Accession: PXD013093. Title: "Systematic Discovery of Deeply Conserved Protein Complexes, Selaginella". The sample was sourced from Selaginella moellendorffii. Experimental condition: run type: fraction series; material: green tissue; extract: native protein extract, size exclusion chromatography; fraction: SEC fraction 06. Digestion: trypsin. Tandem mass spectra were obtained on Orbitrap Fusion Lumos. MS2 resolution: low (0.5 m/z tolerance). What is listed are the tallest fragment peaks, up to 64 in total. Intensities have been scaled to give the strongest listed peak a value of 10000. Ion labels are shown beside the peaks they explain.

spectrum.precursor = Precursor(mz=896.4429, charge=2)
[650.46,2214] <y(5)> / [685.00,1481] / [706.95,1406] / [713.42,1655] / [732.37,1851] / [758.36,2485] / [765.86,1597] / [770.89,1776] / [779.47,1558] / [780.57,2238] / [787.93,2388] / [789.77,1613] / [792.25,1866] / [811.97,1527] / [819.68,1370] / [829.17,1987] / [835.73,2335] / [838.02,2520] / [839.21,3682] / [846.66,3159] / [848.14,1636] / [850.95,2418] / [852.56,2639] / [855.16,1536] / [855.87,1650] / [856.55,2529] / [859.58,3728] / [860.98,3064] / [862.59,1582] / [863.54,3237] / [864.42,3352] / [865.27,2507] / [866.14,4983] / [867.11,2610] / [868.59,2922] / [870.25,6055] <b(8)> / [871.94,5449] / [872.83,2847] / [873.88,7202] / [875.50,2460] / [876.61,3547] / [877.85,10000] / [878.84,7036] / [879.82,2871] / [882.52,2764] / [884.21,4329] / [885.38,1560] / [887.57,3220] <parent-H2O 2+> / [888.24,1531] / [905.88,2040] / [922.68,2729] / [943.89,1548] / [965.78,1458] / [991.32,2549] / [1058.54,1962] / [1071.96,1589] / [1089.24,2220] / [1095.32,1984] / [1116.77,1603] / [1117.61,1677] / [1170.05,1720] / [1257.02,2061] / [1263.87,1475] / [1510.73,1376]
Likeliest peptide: LTVSQFGHGQSNPTYR (probable)
Modifications: none | Chemical formula: C78H118N24O25 | Stretches of unproven order: L1-H8, G9-S11, N12-R16